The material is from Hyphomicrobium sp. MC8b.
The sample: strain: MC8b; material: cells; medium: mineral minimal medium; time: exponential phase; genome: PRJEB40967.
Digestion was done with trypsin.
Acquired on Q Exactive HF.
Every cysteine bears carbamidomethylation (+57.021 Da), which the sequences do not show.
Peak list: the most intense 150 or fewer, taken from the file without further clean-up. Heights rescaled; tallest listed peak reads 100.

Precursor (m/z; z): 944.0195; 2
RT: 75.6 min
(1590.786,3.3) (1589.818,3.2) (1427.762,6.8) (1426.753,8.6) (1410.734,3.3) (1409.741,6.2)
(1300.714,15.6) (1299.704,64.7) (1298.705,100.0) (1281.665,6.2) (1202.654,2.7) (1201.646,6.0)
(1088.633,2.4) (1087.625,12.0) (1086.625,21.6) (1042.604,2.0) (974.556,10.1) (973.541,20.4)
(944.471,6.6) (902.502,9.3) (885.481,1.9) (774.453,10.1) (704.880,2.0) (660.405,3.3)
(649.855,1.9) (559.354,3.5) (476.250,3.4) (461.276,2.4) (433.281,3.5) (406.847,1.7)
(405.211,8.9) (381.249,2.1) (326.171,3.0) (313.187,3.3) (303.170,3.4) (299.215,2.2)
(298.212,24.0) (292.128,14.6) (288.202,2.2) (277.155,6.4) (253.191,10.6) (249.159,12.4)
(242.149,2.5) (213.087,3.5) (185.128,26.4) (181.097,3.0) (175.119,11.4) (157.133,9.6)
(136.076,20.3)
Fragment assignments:
m/z 136.08: imm. Y
m/z 157.13: a2
m/z 175.12: y1
m/z 185.13: b2
m/z 213.09: int PD
m/z 249.16: int LY-CO
m/z 277.16: int LY
m/z 288.20: y2
m/z 292.13: int YQ
m/z 298.21: b3
m/z 299.22: b3+i
m/z 313.19: int IAQ
m/z 326.17: int PDI
m/z 405.21: int LYQ
m/z 433.28: a4
m/z 461.28: b4
m/z 476.25: int ALYQ
m/z 559.35: y5
m/z 649.86: y12²⁺
m/z 660.41: y6
m/z 704.88: y13-H2O²⁺
m/z 774.45: y7
m/z 885.48: y8-NH3
m/z 902.50: y8
m/z 973.54: y9
m/z 1086.63: y10
m/z 1087.63: y10+i
m/z 1088.63: y10+2i
m/z 1201.65: y11
m/z 1202.65: y11+i
m/z 1281.67: y12-NH3
m/z 1298.71: y12
m/z 1299.70: y12+i
m/z 1300.71: y12+2i
m/z 1409.74: y13-NH3
m/z 1410.73: y13-NH3+i
m/z 1426.75: y13
m/z 1427.76: y13+i
m/z 1589.82: y14
Candidate: LALYQPDIAQNTGTILR
Assignment confidence: 0.99
Chemical formula: C84H139N23O26 | Monoisotopic mass: 1886.0262 Da | Matched intensity: 91% | Bonds covered: 13 of 16 | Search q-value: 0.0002 | Observed mass: 1886.024 Da | Order not fixed by the main ion series: L1-A2, G13-I15